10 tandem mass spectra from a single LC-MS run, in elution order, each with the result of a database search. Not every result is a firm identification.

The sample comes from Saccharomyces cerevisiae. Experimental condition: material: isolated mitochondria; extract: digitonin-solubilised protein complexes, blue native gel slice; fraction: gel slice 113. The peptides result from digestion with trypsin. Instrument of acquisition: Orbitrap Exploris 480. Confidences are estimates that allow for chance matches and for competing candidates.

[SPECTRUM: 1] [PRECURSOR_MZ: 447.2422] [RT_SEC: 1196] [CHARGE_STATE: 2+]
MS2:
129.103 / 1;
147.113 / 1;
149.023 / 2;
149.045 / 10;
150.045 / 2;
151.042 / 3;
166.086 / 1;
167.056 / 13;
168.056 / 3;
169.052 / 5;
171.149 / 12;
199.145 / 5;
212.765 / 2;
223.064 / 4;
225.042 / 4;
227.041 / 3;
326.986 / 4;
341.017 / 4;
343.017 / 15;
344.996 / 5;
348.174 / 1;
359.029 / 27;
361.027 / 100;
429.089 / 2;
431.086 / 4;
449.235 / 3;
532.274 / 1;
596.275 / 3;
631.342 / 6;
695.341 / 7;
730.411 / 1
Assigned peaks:
mz,ion
147.113,y1
449.235,y5
596.275,y6
695.341,y7
348.174,y7(2+)
199.145,b2
129.103,y1-H2O
532.274,y6-CH4SO
631.342,y7-CH4SO
730.411,y8-CH4SO
171.149,a2
Putative peptide: VVVM(ox)SGASK
Confidence: very likely
Modified residues: oxidation on M4
Formula: C37H68N10O13S
Species: Saccharomyces cerevisiae

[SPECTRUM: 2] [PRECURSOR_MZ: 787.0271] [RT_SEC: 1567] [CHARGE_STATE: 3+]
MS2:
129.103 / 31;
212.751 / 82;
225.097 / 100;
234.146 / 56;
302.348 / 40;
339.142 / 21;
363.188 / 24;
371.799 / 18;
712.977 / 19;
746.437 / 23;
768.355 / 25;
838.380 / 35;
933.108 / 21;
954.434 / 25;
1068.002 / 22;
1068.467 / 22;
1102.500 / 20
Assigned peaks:
mz,ion
234.146,y2
363.188,y3
838.380,y8
768.355,y14(2+)
1068.002,y19(2+)
225.097,b2
339.142,b3
129.103,y1-H2O
954.434,b17-H2O(2+)
Putative peptide: SHNDNQKPKEDVESTTDAESK
Confidence: very likely
Modified residues: none
Formula: C94H151N29O42
Species: Saccharomyces cerevisiae

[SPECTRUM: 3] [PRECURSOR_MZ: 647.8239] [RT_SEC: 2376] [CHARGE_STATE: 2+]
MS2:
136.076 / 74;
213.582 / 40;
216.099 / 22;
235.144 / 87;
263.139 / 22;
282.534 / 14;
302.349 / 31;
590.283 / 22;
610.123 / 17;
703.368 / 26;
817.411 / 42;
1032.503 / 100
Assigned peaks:
mz,ion
590.283,y5
703.368,y6
817.411,y7
1032.503,y9
263.139,b2
235.144,a2
216.099,internal SQ
136.076,immonium Y
Putative peptide: YVSQNLNETAR
Confidence: very likely
Modified residues: none
Formula: C54H87N17O20
Species: Saccharomyces cerevisiae

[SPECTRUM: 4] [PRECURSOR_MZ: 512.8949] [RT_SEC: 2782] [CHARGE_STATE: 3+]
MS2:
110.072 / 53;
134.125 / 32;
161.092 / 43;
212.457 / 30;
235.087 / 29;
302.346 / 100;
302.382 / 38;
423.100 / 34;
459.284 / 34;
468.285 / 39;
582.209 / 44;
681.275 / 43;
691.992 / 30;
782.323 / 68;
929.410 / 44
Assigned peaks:
mz,ion
582.209,y4
681.275,y5
782.323,y6
929.410,y7
161.092,a2
110.072,immonium H
Putative peptide: TSNPAHFTVC(cam)C(cam)SR
Confidence: very likely
Modified residues: carbamidomethylation on C10 and carbamidomethylation on C11
Formula: C62H97N21O21S2
Species: Saccharomyces cerevisiae

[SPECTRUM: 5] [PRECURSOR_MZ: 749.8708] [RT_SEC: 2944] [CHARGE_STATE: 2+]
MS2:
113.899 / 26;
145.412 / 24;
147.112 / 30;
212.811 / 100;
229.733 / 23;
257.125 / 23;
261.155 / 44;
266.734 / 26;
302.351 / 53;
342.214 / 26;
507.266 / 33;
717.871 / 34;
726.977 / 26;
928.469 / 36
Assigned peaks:
mz,ion
147.112,y1
261.155,y3
257.125,b4
507.266,b6
342.214,y4-H2O
928.469,y9-CH4SO
717.871,precursor-CH4SO(2+)
Putative peptide: GAAGIHLEDQM(ox)VGGK
Confidence: very likely
Modified residues: oxidation on M11
Formula: C62H103N19O22S
Species: Saccharomyces cerevisiae

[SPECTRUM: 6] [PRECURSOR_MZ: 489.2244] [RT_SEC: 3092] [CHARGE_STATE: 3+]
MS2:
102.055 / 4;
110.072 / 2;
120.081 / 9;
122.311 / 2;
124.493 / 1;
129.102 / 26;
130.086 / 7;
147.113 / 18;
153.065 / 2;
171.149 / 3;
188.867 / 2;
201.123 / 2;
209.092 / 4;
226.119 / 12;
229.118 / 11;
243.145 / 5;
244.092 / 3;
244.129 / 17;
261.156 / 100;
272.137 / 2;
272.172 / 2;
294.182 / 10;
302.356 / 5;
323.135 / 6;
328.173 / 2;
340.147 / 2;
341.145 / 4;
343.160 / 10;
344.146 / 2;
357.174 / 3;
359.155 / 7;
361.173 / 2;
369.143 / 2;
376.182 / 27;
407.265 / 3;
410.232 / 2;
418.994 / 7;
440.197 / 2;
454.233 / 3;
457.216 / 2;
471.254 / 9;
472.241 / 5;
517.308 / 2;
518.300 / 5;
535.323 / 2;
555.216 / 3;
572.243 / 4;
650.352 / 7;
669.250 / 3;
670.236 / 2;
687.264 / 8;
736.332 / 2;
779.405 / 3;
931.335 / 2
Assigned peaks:
mz,ion
147.113,y1
294.182,y2
407.265,y3
535.323,y4
650.352,y5
328.173,b3
457.216,b4
572.243,b5
687.264,b6
931.335,b8
129.102,y1-H2O
130.086,y1-NH3
518.300,y4-NH3
555.216,b5-NH3
357.174,internal DQL
102.055,immonium E
120.081,immonium F
Putative peptide: GNREDDEDQLFK
Confidence: near certain
Modified residues: none
Formula: C60H92N18O25
Species: Saccharomyces cerevisiae

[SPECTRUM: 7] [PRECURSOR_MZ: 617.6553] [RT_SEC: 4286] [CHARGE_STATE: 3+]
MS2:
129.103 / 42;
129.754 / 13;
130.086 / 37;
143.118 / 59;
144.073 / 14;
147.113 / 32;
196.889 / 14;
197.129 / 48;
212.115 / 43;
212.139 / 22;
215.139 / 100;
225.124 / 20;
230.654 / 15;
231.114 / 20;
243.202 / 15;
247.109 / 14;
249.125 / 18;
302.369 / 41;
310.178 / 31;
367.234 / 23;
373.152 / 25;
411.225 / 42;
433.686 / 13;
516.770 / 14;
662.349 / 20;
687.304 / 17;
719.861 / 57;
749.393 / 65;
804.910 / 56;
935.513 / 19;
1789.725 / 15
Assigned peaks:
mz,ion
147.113,y1
310.178,y2
411.225,y3
662.349,y11(2+)
719.861,y12(2+)
804.910,y14(2+)
129.103,y1-H2O
130.086,y1-NH3
225.124,b2-H2O
215.139,a2
Putative peptide: ELGIDDGRDKLIDTYK
Confidence: very likely
Modified residues: none
Formula: C80H131N21O29
Species: Saccharomyces cerevisiae

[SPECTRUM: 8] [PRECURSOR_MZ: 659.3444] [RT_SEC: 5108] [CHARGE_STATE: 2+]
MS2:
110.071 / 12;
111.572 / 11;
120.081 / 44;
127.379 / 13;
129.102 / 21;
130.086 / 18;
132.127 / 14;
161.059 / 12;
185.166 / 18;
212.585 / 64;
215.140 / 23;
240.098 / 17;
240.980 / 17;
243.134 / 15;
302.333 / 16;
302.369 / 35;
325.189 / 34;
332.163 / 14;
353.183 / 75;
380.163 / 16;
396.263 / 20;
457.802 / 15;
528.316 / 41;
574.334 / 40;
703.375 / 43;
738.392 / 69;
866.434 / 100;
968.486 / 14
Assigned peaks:
mz,ion
574.334,y6
703.375,y7
866.434,y8
240.098,b2
353.183,b3
325.189,a3
Putative peptide: (pyro)-QQLVYEASLAGR
Confidence: very likely
Modified residues: cyclisation to pyroglutamate on the N-terminus
Formula: C58H92N16O19
Species: Saccharomyces cerevisiae

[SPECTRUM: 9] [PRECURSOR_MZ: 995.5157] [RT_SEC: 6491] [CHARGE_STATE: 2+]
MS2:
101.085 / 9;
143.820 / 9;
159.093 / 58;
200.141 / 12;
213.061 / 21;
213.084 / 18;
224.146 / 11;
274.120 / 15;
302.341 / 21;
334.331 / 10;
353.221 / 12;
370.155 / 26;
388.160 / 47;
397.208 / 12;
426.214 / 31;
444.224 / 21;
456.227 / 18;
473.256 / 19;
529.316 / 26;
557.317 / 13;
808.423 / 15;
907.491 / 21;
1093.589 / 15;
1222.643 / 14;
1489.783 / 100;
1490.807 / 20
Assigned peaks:
mz,ion
808.423,y6
907.491,y7
1093.589,y9
1222.643,y10
1489.783,y13
274.120,b2
388.160,b3
370.155,b3-H2O
397.208,internal PGLE
159.093,immonium W
Putative peptide: WSNIPGLESVVINC(cam)FVR
Confidence: very likely
Modified residues: carbamidomethylation on C14
Formula: C90H140N24O25S
Species: Saccharomyces cerevisiae

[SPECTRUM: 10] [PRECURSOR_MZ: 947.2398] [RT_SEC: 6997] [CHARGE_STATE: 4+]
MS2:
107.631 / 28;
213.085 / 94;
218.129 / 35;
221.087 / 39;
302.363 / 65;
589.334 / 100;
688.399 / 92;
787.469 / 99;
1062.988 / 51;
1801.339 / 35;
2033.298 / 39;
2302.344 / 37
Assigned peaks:
mz,ion
589.334,y6
688.399,y7
787.469,y8
Putative peptide: GTLESLENLVVADLESFANNHFLNSNAVVVGTGNIK
Confidence: toss-up